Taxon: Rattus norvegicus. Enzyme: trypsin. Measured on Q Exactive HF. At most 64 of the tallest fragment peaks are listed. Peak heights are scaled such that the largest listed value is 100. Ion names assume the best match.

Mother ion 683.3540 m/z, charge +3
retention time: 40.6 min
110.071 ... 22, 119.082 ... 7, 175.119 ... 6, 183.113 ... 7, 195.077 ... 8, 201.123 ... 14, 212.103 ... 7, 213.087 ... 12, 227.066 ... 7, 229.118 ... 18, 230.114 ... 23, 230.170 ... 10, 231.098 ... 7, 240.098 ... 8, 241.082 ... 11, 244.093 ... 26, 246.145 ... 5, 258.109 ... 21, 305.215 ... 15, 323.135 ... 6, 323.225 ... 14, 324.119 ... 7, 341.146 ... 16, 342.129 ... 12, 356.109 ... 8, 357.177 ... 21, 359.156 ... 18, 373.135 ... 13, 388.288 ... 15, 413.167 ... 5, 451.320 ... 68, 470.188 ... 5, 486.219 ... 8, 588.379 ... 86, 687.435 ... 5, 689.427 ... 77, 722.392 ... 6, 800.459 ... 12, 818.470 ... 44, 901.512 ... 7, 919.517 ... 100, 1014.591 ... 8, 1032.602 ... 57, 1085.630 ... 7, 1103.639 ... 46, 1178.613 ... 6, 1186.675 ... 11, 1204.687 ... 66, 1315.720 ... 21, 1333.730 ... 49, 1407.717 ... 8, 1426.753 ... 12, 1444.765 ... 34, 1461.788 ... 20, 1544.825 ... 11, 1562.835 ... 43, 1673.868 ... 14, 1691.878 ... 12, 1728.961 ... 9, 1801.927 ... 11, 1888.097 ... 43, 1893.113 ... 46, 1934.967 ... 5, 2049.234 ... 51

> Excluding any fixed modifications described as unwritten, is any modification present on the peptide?
Yes, the peptide is modified: a TMTpro tag on K15.

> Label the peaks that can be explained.
y1 = 451.320, y2 = 588.379, y3 = 689.427, y4 = 818.470, y5 = 919.517, y6 = 1032.602, y7 = 1103.639, y8 = 1204.687, y9 = 1333.730, y10 = 1461.788, y11 = 1562.835, y12 = 1691.878, y14 = 1934.967, b2 = 229.118, b3 = 357.177, b4 = 486.219, y4-H2O = 800.459, y5-H2O = 901.512, y6-H2O = 1014.591, y7-H2O = 1085.630, y8-H2O = 1186.675, y9-H2O = 1315.720, y10-NH3 = 1444.765, y10-H2O++ = 722.392, y11-H2O = 1544.825, y12-H2O = 1673.868, y13-H2O = 1801.927, a2 = 201.123, TQ-H2O internal = 212.103, ET-H2O internal = 213.087, TQ internal = 230.114, ET internal = 231.098, QE-H2O internal = 240.098, DQ internal = 244.093, QE internal = 258.109, QET-H2O internal = 341.146, QET internal = 359.156, DQE internal = 373.135, H immonium = 110.071, tag ion = 305.215

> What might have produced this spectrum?
IDQETQETALTETHK(tmtpro)
Confidence: 99%

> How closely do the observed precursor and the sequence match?
Calculated m/z: 683.3537; error: +0.4 ppm.

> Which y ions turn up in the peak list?
y1, y2, y3, y4, y5, y6, y7, y8, y9, y10, y11, y12 and y14.

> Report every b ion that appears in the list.
b2, b3 and b4.